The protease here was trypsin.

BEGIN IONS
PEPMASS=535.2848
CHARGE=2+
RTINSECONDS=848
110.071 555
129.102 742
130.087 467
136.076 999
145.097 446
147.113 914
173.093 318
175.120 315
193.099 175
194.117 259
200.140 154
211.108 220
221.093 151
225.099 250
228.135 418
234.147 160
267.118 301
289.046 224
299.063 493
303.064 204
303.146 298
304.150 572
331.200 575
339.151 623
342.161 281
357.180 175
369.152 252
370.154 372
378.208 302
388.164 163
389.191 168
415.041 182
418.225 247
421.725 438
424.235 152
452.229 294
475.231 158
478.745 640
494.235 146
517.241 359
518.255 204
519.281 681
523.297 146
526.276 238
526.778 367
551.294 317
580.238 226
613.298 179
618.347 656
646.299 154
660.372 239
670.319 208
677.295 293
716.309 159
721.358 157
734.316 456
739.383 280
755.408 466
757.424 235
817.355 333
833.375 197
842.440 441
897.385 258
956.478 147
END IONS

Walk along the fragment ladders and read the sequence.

The precursor ion at m/z 535.2848 carries charge 2+, so its neutral mass is 1068.555 Da.

In the y series, reading runs from the C-terminus and begins at water plus a proton (19.018):
y1 147.113: +128.095 = K
y2 234.147: +87.034 = S
y3 331.200: +97.053 = P
y4 418.225: +87.025 = S
y5 519.281: +101.056 = T
y6 618.347: +99.066 = V
y7 755.408: +137.061 = H
y8 842.440: +87.032 = S
y9 956.478: +114.038 = N
MH+ minus the last y ion: 113.08 = L/I

b series, read from the N-terminus, starting from a proton (1.007):
b2 228.135: +227.128 = possibly A + R, or L/I + N, or Q + V
b4 452.229: +224.094 = possibly H + S
b5 551.294: +99.065 = V
b7 739.383: +188.089 = possibly S + T
MH+ less water exceeds the last b ion by 312.17, corresponding to a gap that this step does not resolve

The spectrum is assigned to LNSHVTSPSK, calculated mass 1068.556 Da. The mass differences alone cannot distinguish L from I.

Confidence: confident, 99%
Peak assignments:
  147.113 y1
  129.102 y1-H2O
  519.281 y5
  618.347 y6
  478.745 y9 2+
  331.200 y3
  110.071 imm H
  130.087 y1-NH3
  755.408 y7
  842.440 y8
  421.725 y8 2+
  228.135 b2
  526.778 precursor-NH3 2+
  551.294 b5
  378.208 y7 2+
  452.229 b4
  739.383 b7
  225.099 SH internal
  418.225 y4
  526.276 precursor-H2O 2+
  211.108 b2-NH3
  234.147 y2
  721.358 b7-H2O
  200.140 a2
  424.235 a4
  956.478 y9
  523.297 a5